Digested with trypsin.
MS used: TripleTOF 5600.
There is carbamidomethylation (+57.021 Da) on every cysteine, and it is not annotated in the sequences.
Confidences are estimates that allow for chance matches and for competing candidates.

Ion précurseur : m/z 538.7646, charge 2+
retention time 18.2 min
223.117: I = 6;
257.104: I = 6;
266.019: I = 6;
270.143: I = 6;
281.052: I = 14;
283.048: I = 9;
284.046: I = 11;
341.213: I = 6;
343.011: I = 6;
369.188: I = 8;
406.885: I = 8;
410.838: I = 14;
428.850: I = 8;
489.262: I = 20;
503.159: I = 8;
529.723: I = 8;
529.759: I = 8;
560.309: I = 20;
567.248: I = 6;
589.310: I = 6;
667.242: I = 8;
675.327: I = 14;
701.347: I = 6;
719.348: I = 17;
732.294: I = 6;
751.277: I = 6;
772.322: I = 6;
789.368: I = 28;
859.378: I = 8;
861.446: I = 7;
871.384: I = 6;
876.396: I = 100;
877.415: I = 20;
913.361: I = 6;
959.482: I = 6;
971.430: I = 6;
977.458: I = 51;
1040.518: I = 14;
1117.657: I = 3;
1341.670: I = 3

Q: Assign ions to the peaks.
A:
489.262 y4
560.309 y5 +A
675.327 y6 +D
789.368 y7 +N
876.396 y8 +S
977.458 y9 +T
859.378 y8-NH3
270.143 b3-H2O
529.759 p-H2O^2

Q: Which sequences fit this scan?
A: VTSNDADNLK, probability 99%

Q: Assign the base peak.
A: It is y8 at m/z 876.396: the last 8 residues (SNDADNLK), charge 1+.

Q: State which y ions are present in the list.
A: y4, y5, y6, y7, y8 and y9.

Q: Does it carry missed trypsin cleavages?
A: No missed sites.